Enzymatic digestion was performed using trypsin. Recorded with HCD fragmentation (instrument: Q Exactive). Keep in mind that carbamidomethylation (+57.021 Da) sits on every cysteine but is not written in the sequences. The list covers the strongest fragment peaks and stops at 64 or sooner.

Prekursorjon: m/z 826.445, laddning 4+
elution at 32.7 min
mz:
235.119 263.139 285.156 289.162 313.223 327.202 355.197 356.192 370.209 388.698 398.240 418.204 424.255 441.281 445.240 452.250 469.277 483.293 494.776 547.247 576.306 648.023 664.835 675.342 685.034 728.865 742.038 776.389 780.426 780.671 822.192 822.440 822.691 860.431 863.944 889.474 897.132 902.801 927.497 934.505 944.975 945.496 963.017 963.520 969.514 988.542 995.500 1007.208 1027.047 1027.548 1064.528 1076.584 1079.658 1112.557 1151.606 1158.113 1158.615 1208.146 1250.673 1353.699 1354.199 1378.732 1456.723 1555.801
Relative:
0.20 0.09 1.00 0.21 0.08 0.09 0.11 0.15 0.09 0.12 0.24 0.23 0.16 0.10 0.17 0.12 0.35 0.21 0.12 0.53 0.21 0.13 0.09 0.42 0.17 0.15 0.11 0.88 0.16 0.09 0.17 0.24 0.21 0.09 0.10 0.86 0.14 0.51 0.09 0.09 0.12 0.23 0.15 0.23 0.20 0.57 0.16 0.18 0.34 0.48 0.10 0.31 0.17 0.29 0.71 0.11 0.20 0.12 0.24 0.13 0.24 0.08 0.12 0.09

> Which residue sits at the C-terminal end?
R (arginine).

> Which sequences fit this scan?
#1 GQVLAKPGSIKPHTYFEAQVYVLTKEEGGR (99%)

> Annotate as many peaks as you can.
b3 285.156 | y7 776.389 | y8 889.474 | y10 1151.606 | y9 988.542 | y5 547.247 | y24(3+) 902.801 | b19(2+) 13C 1027.548 | y6 675.342 | b5 469.277 | b19(2+) 1027.047 | b20(2+) 1076.584 | y19(2+) 1112.557 | b4 398.240 | y21(3+) 822.440 | y24(2+) 13C 1354.199 | y11 1250.673 | y4 418.204 | b18(2+) 13C 963.520 | y25(3+) 945.496 | int. PGSIK 483.293 | y3 289.162 | y10(2+) 576.306 | b21(2+) 13C 1158.615 | int. PH 235.119 | b11 1079.658 | y8(2+) 445.240 | b19(3+) 685.034 | precursor-NH3(4+) 822.192 | y17(2+) 995.500 | b18(2+) 963.017 | y24(2+) 1353.699 | b5-NH3 452.250 | y16(2+) 944.975 | y7(2+) 388.698 | y9(2+) 494.776 | b21(2+) 1158.113 | y19(3+) 742.038 | int. PGSI 355.197 | a5 441.281 | b17(2+) 927.497 | int. VY 263.139 | int. KPGS 370.209 | int. LAK 313.223 | y12 1378.732